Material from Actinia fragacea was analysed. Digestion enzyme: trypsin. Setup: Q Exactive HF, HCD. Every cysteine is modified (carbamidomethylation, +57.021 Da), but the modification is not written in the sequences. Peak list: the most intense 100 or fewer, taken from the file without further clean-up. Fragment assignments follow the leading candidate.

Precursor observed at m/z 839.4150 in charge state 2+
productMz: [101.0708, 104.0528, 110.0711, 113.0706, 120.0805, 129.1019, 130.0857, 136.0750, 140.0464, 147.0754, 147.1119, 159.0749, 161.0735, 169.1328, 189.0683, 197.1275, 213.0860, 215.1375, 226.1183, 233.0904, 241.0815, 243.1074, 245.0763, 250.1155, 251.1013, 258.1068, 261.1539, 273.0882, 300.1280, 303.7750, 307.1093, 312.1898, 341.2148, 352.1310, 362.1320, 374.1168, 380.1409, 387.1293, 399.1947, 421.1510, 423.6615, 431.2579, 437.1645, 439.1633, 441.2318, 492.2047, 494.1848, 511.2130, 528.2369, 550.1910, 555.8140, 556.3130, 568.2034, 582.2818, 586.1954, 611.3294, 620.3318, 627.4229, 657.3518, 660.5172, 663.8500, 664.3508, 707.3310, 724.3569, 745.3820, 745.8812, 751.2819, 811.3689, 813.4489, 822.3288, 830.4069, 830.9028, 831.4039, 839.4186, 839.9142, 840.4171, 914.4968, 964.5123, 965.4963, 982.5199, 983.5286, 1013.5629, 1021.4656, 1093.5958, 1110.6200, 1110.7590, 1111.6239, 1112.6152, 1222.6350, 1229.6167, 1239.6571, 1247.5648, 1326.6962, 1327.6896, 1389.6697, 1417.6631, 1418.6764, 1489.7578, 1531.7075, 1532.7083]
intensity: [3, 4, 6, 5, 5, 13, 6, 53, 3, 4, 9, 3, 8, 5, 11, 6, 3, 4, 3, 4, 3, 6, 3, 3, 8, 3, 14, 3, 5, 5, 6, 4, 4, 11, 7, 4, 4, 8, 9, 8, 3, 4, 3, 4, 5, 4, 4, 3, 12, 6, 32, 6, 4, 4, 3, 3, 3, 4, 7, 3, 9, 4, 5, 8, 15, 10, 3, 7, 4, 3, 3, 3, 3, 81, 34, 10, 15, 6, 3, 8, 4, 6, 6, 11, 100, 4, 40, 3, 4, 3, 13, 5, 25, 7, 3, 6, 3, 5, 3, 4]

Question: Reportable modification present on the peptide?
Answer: Modifications to report: none.

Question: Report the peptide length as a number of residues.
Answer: Its length is 15 residues.

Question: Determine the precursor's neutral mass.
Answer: The neutral mass is 1676.815 Da, from (m/z − 1.00728) × 2.

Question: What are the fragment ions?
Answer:
147.1119  y1 +K
261.1539  y2 +N
431.2579  y4 +GL
657.3518  y6 +PE
813.4489  y7 +R
914.4968  y8 +T
1013.5629  y9 +V
1110.6200  y10 +P
555.8140  y10++
1239.6571  y11 +E
620.3318  y11++
1326.6962  y12 +S
663.8500  y12++
1489.7578  y13 +Y
745.3820  y13++
189.0683  b2 +GM
352.1310  b3 +Y
439.1633  b4 +S
568.2034  b5 +E
1021.4656  b9
1247.5648  b11 +PE
1417.6631  b13 +GL
1531.7075  b14 +N
129.1019  y1-H2O
130.0857  y1-NH3
1093.5958  y10-NH3
1222.6350  y11-NH3
611.3294  y11-H2O++
421.1510  b4-H2O
550.1910  b5-H2O
161.0735  a2
1389.6697  a13
830.4069  precursor-H2O++
169.1328  internal PV-CO
197.1275  internal PV
233.0904  internal YS-H2O
251.1013  internal YS
362.1320  internal YSE-H2O
380.1409  internal YSE
104.0528  imm(M)
136.0750  imm(Y)
556.3130  y10++ M+1
664.3508  y12++ M+1
745.8812  y13++ M+1
830.9028  precursor-H2O++ M+1
831.4039  precursor-H2O++ M+2
1111.6239  y10 M+1
1327.6896  y12 M+1
1418.6764  b13 M+1
1532.7083  b14 M+1

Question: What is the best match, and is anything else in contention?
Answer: {"GMYSEPVTRPEGLNK": "very high"}

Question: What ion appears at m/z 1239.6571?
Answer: The ion y11 gives the peak at m/z 1239.6571; it corresponds to the last 11 residues (EPVTRPEGLNK), charge 1+.